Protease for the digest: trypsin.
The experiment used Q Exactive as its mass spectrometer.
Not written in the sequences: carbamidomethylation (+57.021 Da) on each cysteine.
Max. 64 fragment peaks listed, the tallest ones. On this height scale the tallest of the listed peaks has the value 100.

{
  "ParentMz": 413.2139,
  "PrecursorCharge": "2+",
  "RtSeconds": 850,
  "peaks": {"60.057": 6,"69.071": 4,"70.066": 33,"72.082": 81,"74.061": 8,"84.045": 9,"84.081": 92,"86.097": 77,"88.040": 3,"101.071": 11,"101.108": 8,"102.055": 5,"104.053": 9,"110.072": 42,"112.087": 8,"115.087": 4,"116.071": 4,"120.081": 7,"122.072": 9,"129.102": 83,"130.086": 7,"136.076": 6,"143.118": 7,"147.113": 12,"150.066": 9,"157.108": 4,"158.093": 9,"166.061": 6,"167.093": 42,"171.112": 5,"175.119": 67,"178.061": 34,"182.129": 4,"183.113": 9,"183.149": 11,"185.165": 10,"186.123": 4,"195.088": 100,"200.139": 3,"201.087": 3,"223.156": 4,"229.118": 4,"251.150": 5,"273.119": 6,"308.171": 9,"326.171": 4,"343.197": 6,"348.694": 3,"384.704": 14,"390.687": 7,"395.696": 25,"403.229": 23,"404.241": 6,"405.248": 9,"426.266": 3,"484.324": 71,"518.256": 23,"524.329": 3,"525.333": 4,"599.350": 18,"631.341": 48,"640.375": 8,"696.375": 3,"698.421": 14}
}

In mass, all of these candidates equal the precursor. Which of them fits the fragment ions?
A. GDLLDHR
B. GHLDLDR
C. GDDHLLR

GHLDLDR, candidate B.

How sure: confident, 99%
Assignments: immonium L/I 86.10, immonium D 88.04, immonium H 110.07, immonium R-NH3 112.09, y(1)-H2O 157.11, y(1)-NH3 158.09, a(2) 167.09, y(1) 175.12, b(2) 195.09, y(2)-NH3 273.12, b(3) 308.17, y(6)²⁺ 384.70, y(3) 403.23, y(4) 518.26, y(5) 631.34
Probably mixed in: KVDPVIR (2+), giving b(3) 343.20, y(4) 484.32, y(5) 599.35, y(6) 698.42